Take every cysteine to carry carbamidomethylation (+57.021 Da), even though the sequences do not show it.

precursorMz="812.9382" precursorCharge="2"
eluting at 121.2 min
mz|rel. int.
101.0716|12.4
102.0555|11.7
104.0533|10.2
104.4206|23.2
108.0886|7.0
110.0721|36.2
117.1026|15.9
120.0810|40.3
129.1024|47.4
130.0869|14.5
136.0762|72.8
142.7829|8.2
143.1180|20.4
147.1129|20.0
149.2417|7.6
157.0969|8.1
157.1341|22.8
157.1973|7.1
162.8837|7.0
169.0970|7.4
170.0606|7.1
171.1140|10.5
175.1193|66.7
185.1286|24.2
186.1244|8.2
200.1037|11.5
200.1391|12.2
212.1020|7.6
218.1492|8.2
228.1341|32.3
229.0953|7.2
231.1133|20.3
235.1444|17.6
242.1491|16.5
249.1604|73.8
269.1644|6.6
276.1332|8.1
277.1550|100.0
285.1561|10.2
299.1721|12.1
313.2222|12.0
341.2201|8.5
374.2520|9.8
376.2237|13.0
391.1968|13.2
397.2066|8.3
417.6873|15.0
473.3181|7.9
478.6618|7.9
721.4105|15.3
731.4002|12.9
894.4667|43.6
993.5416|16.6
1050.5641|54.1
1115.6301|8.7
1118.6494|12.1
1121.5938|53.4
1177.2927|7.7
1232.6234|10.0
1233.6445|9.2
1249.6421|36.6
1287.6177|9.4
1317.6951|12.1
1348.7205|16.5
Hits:
* IYVQAGVYEEVAKR, secure
Mods: none
Monoisotopic mass: 1623.8621 Da
Matched intensity: 61%
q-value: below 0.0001
Organism: Bordetella bronchiseptica
Observed mass: 1623.862 Da
Residues whose order the peaks leave open: I1-Y2, A12-K13
Annotated peaks:
- 101.0716: Q immonium
- 102.0555: E immonium
- 129.1024: int GV-CO
- 136.0762: Y immonium
- 143.1180: int VA-CO
- 157.0969: int GV
- 171.1140: int VA
- 175.1193: y1
- 200.1037: int QA
- 200.1391: int AK
- 228.1341: int VQ
- 249.1604: a2
- 277.1550: b2
- 299.1721: int VQA
- 374.2520: y3
- 376.2237: b3
- 391.1968: int YVQ
- 473.3181: y4
- 731.4002: b7
- 894.4667: b8
- 993.5416: y8
- 1050.5641: y9
- 1121.5938: y10
- 1232.6234: y11-NH3
- 1249.6421: y11
- 1348.7205: y12

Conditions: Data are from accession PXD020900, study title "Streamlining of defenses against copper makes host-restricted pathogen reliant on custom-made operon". The sample was taken from Bordetella bronchiseptica. Sample conditions: material: cells; medium: Stainer-Scholte medium. The protease used was trypsin. MS used: Q Exactive.